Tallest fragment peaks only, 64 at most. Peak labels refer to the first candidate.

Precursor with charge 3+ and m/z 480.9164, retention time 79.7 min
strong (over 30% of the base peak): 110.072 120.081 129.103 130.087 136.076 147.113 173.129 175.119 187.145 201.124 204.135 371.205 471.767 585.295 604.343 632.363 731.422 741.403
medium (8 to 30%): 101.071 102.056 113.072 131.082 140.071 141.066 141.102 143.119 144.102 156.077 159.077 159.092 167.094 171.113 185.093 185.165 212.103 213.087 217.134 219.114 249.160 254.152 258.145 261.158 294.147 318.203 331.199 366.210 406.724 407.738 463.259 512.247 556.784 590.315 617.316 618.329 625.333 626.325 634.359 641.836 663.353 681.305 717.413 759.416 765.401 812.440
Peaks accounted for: 175.119 = y1 +R, 604.343 = y6, 741.403 = y7 +H, 371.205 = y7 2+, 812.440 = y8 +A, 406.724 = y8 2+, 556.784 = y11 2+ +GGW, 585.295 = y12 2+ +G, 641.836 = y13 2+ +L, 159.077 = b2 +GT, 141.066 = b2-H2O, 254.152 = b3-H2O, 131.082 = a2, 110.072 = H immonium, 159.092 = W immonium
Assignment: GTLGGGWAHGGITTR
Probability correct: 99%
Alternatives: n/a
PTMs: none
Calculated mass: 1439.7270 Da
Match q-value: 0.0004
Precursor neutral mass: 1439.727 Da

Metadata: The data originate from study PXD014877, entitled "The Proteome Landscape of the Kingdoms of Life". The sample: organism: Gallus gallus; fraction: high-pH fraction 7. Protein digestion was performed with trypsin. MS2 spectra: HCD, acquired on Q Exactive.